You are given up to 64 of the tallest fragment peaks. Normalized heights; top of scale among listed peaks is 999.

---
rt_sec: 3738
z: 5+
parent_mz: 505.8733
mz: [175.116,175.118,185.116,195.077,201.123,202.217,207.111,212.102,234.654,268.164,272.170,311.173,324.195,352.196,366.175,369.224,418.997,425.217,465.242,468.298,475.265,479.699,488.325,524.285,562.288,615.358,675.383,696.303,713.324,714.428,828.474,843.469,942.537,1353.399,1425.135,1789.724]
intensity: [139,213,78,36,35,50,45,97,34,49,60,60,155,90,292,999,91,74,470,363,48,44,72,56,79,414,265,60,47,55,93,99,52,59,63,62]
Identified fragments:
175.118  y1
185.116  y3++
201.123  a2
212.102  internal NP
234.654  y4++
268.164  internal PAV
272.170  y2
311.173  internal PNV
352.196  y3-NH3
366.175  b3
369.224  y3
465.242  b4
468.298  y4
524.285  internal PNVNV
562.288  b5
615.358  y5
675.383  b6
714.428  y6
828.474  y7
843.469  b8
942.537  b9
Match: DLHVPIPAVAEMNPNVNVFVPPR
Confidence: confident, 99%
Not ruled out: none
Modifications: none
Share of listed intensity explained: 79%
Cleavages seen: 13 of 22
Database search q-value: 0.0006
Species: Mus musculus
Precursor neutral mass: 2524.330 Da

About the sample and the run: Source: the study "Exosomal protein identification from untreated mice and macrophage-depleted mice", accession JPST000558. This sample is of Mus musculus origin. Sample conditions: material: plasma-derived exosomes; treatment: untreated. Protein cleavage by trypsin. Instrument used: Q Exactive.